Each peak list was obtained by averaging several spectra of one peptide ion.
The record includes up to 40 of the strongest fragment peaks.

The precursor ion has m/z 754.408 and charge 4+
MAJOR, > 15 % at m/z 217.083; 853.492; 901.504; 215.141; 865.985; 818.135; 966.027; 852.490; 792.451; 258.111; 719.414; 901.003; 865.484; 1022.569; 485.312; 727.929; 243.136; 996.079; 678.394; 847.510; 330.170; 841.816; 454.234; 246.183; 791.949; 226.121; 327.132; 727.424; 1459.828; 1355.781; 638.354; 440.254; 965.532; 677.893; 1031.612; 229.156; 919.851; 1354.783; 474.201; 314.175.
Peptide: DAASFAPLHNPAHLIGIEEALKSFPQLK
Chance of being right: 90%
PTMs: none | Explained intensity: 25% | Bonds covered: 8 of 27 | Order not shown by the fragments: D1-A3, S4-F5, P7-N10, P11-I15, G16-L21, S23-F24, P25-K28
Peak assignments:
- 258.111: b3
- 314.175: internal EAL
- 327.132: b4-H2O
- 474.201: b5-H2O
- 485.312: y4
- 719.414: y6
- 818.135: y22+++
- 841.816: y23+++
- 847.510: y7
- 919.851: y25+++
- 996.079: y18++
- 1459.828: y13

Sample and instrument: The sample under study is from Escherichia coli. Peptides were fragmented with HCD.